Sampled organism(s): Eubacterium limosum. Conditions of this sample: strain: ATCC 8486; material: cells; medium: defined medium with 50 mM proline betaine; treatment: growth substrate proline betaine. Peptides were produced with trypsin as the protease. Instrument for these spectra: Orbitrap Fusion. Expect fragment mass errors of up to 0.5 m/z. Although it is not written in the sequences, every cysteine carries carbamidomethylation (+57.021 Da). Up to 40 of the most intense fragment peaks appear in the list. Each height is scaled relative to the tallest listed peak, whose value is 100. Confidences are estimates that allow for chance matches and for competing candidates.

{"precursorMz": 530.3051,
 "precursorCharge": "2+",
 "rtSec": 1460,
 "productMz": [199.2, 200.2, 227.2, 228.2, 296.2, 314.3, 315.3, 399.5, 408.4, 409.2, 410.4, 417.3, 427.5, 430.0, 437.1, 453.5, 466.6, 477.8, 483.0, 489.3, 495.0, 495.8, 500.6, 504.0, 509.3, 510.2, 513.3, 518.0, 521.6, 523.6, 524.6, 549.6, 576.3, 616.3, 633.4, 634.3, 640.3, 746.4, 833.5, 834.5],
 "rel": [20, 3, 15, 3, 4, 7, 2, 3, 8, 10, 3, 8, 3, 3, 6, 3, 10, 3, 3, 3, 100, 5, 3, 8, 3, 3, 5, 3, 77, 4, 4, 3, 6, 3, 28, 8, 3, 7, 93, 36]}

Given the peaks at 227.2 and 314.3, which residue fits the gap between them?
Peak-to-peak difference 87.1; matches serine (S), residue mass 87.0.

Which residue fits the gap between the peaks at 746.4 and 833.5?
The residue mass of serine (S) is 87.0, which matches the gap of 87.1.

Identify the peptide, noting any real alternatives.
* ILSIGSVQDK, very high, 99%

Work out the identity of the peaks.
199.2 is a2, 227.2 is b2, 296.2 is b3-H2O, 314.3 is b3, 409.2 is b4-H2O, 410.4 is b4-H2O isotope, 417.3 is y8++, 489.3 is y4, 521.6 is parent-H2O++, 576.3 is y5, 616.3 is y6-NH3, 633.4 is y6, 634.3 is y6 isotope, 746.4 is y7, 833.5 is y8, 834.5 is y8 isotope